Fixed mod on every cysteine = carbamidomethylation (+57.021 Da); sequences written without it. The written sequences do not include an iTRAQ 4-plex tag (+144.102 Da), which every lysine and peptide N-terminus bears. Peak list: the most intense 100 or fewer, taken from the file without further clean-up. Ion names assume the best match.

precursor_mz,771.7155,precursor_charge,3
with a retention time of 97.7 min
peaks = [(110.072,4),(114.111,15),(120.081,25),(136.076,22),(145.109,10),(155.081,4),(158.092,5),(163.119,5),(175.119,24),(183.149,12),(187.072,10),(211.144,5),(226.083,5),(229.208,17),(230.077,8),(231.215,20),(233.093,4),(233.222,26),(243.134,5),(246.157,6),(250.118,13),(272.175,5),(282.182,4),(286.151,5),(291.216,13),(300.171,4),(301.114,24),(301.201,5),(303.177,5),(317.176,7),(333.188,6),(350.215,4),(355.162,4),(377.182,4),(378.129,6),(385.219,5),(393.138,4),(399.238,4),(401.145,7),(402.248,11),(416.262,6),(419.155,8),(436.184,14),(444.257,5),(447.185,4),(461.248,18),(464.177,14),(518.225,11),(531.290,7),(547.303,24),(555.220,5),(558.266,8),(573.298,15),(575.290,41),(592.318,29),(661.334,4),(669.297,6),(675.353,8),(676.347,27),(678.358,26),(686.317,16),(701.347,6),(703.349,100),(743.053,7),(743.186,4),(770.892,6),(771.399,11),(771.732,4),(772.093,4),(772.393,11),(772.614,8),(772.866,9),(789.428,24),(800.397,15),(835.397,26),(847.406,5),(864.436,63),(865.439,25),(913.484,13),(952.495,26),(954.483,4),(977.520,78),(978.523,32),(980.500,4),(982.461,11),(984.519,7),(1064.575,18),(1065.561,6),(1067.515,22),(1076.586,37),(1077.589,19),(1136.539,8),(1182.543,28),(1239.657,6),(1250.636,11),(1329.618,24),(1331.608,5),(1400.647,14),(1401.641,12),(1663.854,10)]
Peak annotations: b_5 at 703.349, b_4 at 575.290, y_9 at 1182.543, y_5 at 676.347, y_7 at 952.495, imm. F at 120.081, y_6 at 789.428, y_10 at 1329.618, y_4 at 547.303, y_1 at 175.119, y_8 at 1067.515, imm. Y at 136.076, b_3 at 461.248, b_5-NH3 at 686.317, tag reporter at 114.111, b_6 at 800.397, y_11 at 1400.647, b_7 at 913.484, internal PL-CO at 183.149, y_11 M+1 at 1401.641, y_16-NH3^2+ at 982.461, whole tag at 145.109, a_5 at 675.353, b_4-NH3 at 558.266, b_8 at 984.519, b_1 at 246.157, y_3 at 416.262, internal FDD at 378.129, b_2 at 333.188, internal PL at 211.144, y_2-NH3 at 286.151, internal LE at 243.134, y_1-NH3 at 158.092, y_2 at 303.177, internal PLA at 282.182, y_3-NH3 at 399.238
Peptide candidates:
1) TSQNQPLAFDDYLEMLQR: 99%
Formula: C98[13C]3H157N26[15N]O33S
Calculated mass: 2312.1229 Da
Explained intensity: 43%
Backbone bonds with an ion: 17 of 17
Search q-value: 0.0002
Measured neutral mass: 2312.125 Da
Order not shown by the fragments: none

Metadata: Sample organism: Neisseria gonorrhoeae. Sample conditions: material: cells; medium: GC agar; time: 20 h growth; extract: whole-cell lysate, tryptic peptides; itraq channels: reference strain ATCC 49226 (114) and three cephalosporin-resistant clinical isolates (115, 116, 117). Proteolysis: trypsin. Which instrument? Q Exactive.